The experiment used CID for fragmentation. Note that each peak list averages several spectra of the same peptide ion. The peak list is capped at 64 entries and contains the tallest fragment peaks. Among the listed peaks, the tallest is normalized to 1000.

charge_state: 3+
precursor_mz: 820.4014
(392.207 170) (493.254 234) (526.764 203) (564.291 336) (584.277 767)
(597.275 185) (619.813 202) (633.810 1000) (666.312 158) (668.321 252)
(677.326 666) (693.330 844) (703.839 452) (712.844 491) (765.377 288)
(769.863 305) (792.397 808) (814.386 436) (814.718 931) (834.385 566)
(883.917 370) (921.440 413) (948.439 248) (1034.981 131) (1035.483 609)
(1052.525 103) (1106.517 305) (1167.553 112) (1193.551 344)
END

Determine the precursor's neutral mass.
A neutral mass of 2458.182 Da follows from (m/z − 1.00728) × 3.

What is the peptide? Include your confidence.
KDTSPHVSTVDVSANEVEATGTSK 99%

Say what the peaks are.
633.810 → b12^2+
814.718 → prec-17^3+
693.330 → y7
792.397 → y8
584.277 → b11^2+
677.326 → b13^2+
1035.483 → y10
834.385 → b16^2+
712.844 → b14^2+
703.839 → b14-18^2+
814.386 → prec-18^3+
921.440 → y9
883.917 → b17^2+
1193.551 → y12
564.291 → y6
769.863 → b15^2+
1106.517 → y11
765.377 → b7
668.321 → b13-18^2+
948.439 → b18^2+
493.254 → y5
526.764 → b10^2+
597.275 → y12^2+
392.207 → y4
666.312 → b6
1167.553 → b11
1052.525 → b10